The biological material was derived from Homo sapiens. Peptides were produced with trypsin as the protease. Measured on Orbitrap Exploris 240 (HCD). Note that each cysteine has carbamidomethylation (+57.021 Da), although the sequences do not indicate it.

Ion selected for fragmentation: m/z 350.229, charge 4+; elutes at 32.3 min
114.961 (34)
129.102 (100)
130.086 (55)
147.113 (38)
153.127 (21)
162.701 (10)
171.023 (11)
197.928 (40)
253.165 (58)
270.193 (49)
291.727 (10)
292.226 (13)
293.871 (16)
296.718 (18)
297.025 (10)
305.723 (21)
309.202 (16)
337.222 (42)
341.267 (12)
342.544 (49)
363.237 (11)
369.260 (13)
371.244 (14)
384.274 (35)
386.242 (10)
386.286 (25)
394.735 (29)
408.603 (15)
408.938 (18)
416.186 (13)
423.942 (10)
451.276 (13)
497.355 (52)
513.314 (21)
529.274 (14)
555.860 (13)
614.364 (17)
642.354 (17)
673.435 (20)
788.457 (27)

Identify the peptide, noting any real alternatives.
{"IRVKLDGSRLIK": "secure, 99%"}

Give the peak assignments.
y1 147.113, y6 673.435, y6²⁺ 337.222, y7 788.457, y7²⁺ 394.735, y8²⁺ 451.276, b2 270.193, b3 369.260, b4 497.355, b5²⁺ 305.723, b6²⁺ 363.237, b9²⁺ 513.314, b9³⁺ 342.544, y1-H2O 129.102, y1-NH3 130.086, b2-NH3 253.165, b5-H2O²⁺ 296.718, a3 341.267, internal-RVK 384.274, internal-DGSR 416.186

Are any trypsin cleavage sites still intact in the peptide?
The count is 3, after R2, K4 and R9.